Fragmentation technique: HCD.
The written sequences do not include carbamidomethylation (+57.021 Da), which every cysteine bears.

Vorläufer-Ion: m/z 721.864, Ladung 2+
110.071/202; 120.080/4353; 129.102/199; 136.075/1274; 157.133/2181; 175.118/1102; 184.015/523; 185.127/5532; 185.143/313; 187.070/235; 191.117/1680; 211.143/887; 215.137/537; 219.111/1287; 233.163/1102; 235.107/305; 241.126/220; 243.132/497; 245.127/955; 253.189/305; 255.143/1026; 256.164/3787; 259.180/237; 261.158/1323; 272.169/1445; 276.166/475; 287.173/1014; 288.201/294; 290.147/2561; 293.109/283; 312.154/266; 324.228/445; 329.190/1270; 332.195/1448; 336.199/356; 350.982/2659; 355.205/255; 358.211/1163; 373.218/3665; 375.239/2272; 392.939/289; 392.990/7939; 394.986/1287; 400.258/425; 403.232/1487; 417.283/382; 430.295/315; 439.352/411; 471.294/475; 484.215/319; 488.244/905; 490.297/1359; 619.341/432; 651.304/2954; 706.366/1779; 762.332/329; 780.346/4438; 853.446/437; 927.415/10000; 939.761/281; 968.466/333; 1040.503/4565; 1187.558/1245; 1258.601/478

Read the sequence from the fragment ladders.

The precursor at m/z 721.864, charge 2+, has a neutral mass of 1441.713 Da.

y series read C-terminus first; origin at water plus a proton (19.018):
y1 175.118: +156.100 = R
y2 272.169: +97.051 = P
y3 373.218: +101.049 = T
y4 488.244: +115.026 = D
y5 651.304: +163.060 = Y
y6 780.346: +129.042 = E
y7 927.415: +147.069 = F
y8 1040.503: +113.088 = L/I
y9 1187.558: +147.055 = F
y10 1258.601: +71.043 = A
Delta mass, final y ion to intact peptide (MH+): 184.12 = a gap, perhaps A + L/I

b-ion series, N-terminus onward, starting at 1.007 (a proton):
b2 185.127: +184.120 = a gap, perhaps A + L/I
b3 256.164: +71.037 = A
b4 403.232: +147.068 = F

That gives <gap 184.120>AFLFEYDTPR; these steps do not settle the rest. L stands for leucine or isoleucine, which have the same mass.

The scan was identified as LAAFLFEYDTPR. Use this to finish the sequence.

LA accounts for the 184.120 gap (calc. 184.121).
Whole peptide: calculated 1441.724 Da, measured 1441.713.

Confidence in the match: 99%
Peak annotations: 175.118 [y1]; 272.169 [y2]; 373.218 [y3]; 488.244 [y4]; 651.304 [y5]; 780.346 [y6]; 927.415 [y7]; 1040.503 [y8]; 1187.558 [y9]; 1258.601 [y10]; 185.127 [b2]; 256.164 [b3]; 403.232 [b4]; 255.143 [y2-NH3]; 355.205 [y3-H2O]; 762.332 [y6-H2O]; 157.133 [a2]; 375.239 [a4]; 191.117 [internal AF-CO]; 219.111 [internal AF]; 233.163 [internal FL-CO]; 261.158 [internal FL]; 290.147 [internal AAF]; 293.109 [internal EY]; 332.195 [internal AFL]; 120.080 [immonium F]; 136.075 [immonium Y]